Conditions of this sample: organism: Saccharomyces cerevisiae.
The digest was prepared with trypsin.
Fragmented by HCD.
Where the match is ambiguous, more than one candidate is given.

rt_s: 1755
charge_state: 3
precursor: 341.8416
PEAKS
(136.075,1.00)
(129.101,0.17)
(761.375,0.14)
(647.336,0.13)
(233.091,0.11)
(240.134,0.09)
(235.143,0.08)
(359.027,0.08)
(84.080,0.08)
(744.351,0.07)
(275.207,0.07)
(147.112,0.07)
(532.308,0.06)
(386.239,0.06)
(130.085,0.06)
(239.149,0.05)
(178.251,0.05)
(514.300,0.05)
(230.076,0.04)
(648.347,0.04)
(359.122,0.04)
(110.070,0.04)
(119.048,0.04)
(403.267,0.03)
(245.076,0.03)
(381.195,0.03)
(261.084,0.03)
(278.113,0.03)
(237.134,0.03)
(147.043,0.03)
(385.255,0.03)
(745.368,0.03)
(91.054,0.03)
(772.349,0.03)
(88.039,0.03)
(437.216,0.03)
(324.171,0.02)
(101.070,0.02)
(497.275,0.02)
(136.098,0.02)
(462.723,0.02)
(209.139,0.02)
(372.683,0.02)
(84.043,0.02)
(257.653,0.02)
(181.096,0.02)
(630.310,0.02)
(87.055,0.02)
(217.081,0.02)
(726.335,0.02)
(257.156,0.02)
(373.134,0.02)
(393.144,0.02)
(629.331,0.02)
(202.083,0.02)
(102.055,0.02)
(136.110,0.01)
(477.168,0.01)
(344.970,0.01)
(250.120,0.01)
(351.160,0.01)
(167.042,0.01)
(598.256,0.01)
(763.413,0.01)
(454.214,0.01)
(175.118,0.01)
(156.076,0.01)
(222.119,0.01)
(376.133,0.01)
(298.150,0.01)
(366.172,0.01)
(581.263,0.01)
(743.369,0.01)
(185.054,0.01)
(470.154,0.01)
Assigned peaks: y1 147.112 | y2 275.207 | y3 403.267 | y4 532.308 | y5 647.336 | y5^2 324.171 | y6 761.375 | y6^2 381.195 | y7^2 462.723 | y1-18 129.101 | y1-17 130.085 | y3-18 385.255 | y3-17 386.239 | y4-18 514.300 | y4-18^2 257.653 | y5-18 629.331 | y5-17 630.310 | y6-18 743.369 | y6-17 744.351 | y6-17^2 372.683 | y7-17^2 454.214 | a2 235.143 | internal ND-28 202.083 | internal DE-28 217.081 | internal ND 230.076 | internal DE 245.076 | internal YN-28 250.120 | internal YN 278.113 | internal NDE 359.122 | internal DEQ 373.134 | immonium E-18 84.043 | immonium K-17 84.080 | immonium N 87.055 | immonium D 88.039 | immonium Q 101.070 | immonium E 102.055 | immonium Y 136.075
Proposed sequence: VYNDEQKK
Estimated confidence: high
Competing matches: nothing close
Elemental formula: C44H70N12O16 | Precursor mass error: -0.3 ppm | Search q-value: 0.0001 | Neutral mass: 1022.503 Da